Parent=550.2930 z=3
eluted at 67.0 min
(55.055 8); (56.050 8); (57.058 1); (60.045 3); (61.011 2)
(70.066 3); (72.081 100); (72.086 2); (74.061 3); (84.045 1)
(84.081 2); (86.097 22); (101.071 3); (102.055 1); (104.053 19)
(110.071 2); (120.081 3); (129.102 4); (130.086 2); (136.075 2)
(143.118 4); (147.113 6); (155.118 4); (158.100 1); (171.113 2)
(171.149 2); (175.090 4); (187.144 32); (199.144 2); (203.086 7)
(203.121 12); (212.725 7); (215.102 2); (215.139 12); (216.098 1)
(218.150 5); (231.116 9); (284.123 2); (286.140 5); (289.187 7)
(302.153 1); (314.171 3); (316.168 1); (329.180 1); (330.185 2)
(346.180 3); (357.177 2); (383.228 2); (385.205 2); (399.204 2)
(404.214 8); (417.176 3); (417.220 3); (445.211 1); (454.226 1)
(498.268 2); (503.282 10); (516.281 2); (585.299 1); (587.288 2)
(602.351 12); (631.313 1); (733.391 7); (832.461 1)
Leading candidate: TLMAVDSVVMVVDAAK [0.99]
Molecular formula: C71H125N17O23S2 | Mass error: -0.2 ppm | Cleavages seen: 13 of 15 | Organism: Fructobacillus tropaeoli | Residues whose order the peaks leave open: T1-L2, S7-V8
Identified fragments: 147.113 (y1); 74.061 (y1 2+); 218.150 (y2); 289.187 (y3); 404.214 (y4); 503.282 (y5); 602.351 (y6); 733.391 (y7); 832.461 (y8); 215.139 (b2); 346.180 (b3); 417.220 (b4); 516.281 (b5); 631.313 (b6); 129.102 (y1-H2O); 130.086 (y1-NH3); 399.204 (b4-H2O); 187.144 (a2); 143.118 (internal AV-CO); 171.113 (internal AV); 171.149 (internal VV-CO); 175.090 (internal MA-CO); 199.144 (internal VV); 203.086 (internal MA); 203.121 (internal VM-CO); 215.102 (internal VD); 231.116 (internal VM); 286.140 (internal AVD); 302.153 (internal MAV); 314.171 (internal VVD); 316.168 (internal LMA); 330.185 (internal VVM); 357.177 (internal VDAA); 385.205 (internal VVDA); 445.211 (internal MVVD); 60.045 (immonium S); 72.081 (immonium V); 84.081 (immonium K-NH3); 86.097 (immonium L/I); 104.053 (immonium M)

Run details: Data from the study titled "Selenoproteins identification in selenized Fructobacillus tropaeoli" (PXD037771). Species: Fructobacillus tropaeoli. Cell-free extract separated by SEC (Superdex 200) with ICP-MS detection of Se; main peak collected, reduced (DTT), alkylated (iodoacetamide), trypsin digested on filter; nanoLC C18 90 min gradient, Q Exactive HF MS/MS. Proteins were proteolysed with trypsin. Acquisition: HCD on Q Exactive HF.